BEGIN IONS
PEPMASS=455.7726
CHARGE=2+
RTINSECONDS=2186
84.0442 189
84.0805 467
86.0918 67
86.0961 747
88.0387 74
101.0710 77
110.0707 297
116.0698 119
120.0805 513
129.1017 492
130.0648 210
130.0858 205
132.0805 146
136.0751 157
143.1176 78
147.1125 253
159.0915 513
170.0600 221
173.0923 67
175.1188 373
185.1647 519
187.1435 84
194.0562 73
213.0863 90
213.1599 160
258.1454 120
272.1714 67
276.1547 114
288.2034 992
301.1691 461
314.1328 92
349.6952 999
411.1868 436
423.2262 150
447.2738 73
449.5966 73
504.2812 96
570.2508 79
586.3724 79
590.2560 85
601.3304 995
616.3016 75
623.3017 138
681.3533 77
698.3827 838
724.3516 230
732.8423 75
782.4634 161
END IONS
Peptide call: VLPPTDIR, very high
Modifications: none | Elemental formula: C41H71N11O12 | Theoretical neutral mass: 909.5284 Da | Mass error: +2.5 ppm | Backbone bonds with an ion: 5 of 7 | Protein: NUP210 Ig-like domain-containing protein (TGME49_297745, S8GJZ6) | Protein's organism: Toxoplasma gondii
Assignments: 86.10 -> Imm-L/I | 88.04 -> Imm-D | 175.12 -> y1 | 185.16 -> a2 | 213.16 -> b2 | 288.20 -> y2 | 301.17 -> y5++ | 314.13 -> int. PTD | 349.70 -> y6++ | 411.19 -> int. PPTD | 504.28 -> y4 | 601.33 -> y5 | 681.35 -> y6-NH3 | 698.38 -> y6

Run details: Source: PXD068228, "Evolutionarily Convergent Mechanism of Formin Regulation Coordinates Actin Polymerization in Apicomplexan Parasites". The sample was obtained from Toxoplasma gondii ME49. The sample: strain: ME49; extract: in-gel tryptic digest. The peptides come from proteins digested with trypsin. Mass spectrometer: Orbitrap Eclipse.